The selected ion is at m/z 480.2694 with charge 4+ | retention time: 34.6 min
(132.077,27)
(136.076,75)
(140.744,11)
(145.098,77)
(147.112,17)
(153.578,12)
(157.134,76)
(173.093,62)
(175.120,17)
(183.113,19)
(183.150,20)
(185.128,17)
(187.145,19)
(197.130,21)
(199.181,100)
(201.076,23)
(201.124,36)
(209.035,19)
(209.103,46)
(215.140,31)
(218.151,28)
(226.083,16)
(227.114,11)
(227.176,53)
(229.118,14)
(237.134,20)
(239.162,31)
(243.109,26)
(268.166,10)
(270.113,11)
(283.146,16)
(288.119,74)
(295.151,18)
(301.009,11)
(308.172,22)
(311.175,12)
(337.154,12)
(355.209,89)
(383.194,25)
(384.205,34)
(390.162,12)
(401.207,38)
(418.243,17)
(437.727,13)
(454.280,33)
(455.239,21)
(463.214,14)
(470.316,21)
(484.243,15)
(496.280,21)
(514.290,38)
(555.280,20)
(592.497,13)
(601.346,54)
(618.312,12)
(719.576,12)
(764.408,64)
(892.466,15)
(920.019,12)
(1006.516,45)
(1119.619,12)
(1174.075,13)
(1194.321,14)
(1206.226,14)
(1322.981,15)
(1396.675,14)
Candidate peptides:
- ILTADLTAINQYFVHAK (prob. 99%)
PTMs: none
Theoretical neutral mass: 1917.0360 Da
Intensity explained: 47%
Bonds covered: 10 of 16
Protein's organism: Nitrospira moscoviensis
Measured neutral mass: 1917.048 Da
Residues whose order the peaks leave open: T3-D5, L6-I9
Peak assignments:
mz,ion
136.076,imm(Y)
147.112,y1
199.181,a2
201.124,y5 3+
218.151,y2
227.176,b2
288.119,internal TAD
308.172,internal VHA
355.209,y3
384.205,internal FVH
401.207,internal LTAD
454.280,y4
455.239,internal FVHA
496.280,b5-H2O
514.290,b5
601.346,y5
764.408,y6
892.466,y7
1006.516,y8

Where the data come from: Taxonomy: Nitrospira moscoviensis. The sample: strain: M-1; genome: NZ_CP011801.1; material: cells; medium: NOB mineral salts medium with nitrite; setting: membrane bioreactor, steady state; extract: membrane protein fraction (DDM solubilised). Proteolysis was carried out with trypsin. Note that the instrument was Q Exactive.